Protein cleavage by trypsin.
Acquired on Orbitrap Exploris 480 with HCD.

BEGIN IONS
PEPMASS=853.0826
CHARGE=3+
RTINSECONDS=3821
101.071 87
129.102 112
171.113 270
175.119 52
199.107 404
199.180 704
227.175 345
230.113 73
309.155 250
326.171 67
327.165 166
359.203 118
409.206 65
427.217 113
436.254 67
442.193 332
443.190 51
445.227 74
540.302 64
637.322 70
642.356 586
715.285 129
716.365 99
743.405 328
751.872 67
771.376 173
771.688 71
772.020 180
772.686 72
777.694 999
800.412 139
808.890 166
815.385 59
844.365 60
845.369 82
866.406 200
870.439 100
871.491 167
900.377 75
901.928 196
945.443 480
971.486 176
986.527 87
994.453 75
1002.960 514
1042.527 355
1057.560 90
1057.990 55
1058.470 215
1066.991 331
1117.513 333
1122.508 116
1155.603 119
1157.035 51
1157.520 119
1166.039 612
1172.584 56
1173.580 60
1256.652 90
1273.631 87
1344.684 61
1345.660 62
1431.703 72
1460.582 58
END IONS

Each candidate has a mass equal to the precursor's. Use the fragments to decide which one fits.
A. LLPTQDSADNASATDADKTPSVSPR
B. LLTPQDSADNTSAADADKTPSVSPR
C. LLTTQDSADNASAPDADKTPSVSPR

A, sequence LLPTQDSADNASATDADKTPSVSPR. b and y ions matched: 24 for A, 18 for B and 12 for C.

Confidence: 99%
What each peak is: 101.071 = imm. Q; 171.113 = int. PT-CO; 175.119 = y1; 199.107 = int. PT; 199.180 = a2; 227.175 = b2; 230.113 = int. TQ; 309.155 = int. PTQ-H2O; 327.165 = int. PTQ; 359.203 = y3; 436.254 = y8^2; 442.193 = int. PTQD; 637.322 = y12^2; 642.356 = y6; 716.365 = y14^2; 743.405 = y7; 751.872 = y15^2; 777.694 = y23^3; 808.890 = y16^2; 815.385 = y24^3; 866.406 = y17^2; 871.491 = y8; 901.928 = y18^2; 945.443 = y19^2; 986.527 = y9; 994.453 = y20-NH3^2; 1002.960 = y20^2; 1057.560 = y10; 1057.990 = y21-H2O^2; 1058.470 = y21-NH3^2; 1066.991 = y21^2; 1117.513 = y22^2; 1157.035 = y23-H2O^2; 1157.520 = y23-NH3^2; 1166.039 = y23^2; 1172.584 = y11; 1173.580 = y11+i; 1273.631 = y12; 1344.684 = y13; 1431.703 = y14